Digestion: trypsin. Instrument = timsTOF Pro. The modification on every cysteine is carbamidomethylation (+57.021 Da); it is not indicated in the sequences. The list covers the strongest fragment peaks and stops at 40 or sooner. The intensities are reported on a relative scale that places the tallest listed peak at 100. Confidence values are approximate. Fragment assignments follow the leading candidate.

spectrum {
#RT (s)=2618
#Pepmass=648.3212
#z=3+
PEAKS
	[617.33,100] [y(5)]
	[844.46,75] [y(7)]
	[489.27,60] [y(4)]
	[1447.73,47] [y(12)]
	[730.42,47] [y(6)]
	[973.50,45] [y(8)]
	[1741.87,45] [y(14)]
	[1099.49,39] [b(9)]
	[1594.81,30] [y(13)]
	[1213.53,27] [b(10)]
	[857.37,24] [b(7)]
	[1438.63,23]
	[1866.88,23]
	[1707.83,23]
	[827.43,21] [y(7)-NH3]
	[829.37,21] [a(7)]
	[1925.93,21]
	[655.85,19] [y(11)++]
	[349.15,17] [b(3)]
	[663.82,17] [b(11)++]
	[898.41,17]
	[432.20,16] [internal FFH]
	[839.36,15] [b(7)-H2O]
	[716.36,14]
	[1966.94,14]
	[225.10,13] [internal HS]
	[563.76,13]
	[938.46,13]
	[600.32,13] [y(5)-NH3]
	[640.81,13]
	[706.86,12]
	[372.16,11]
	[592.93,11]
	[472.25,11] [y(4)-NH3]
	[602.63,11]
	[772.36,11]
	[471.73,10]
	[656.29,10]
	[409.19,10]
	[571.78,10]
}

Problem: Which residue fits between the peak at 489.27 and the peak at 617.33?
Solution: The difference is 128.06, which corresponds to glutamine (Q), residue mass 128.06.

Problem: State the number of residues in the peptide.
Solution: 16 residues long.

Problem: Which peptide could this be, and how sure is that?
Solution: SNFFHSHLENLQQVSR
Reliability: 0.99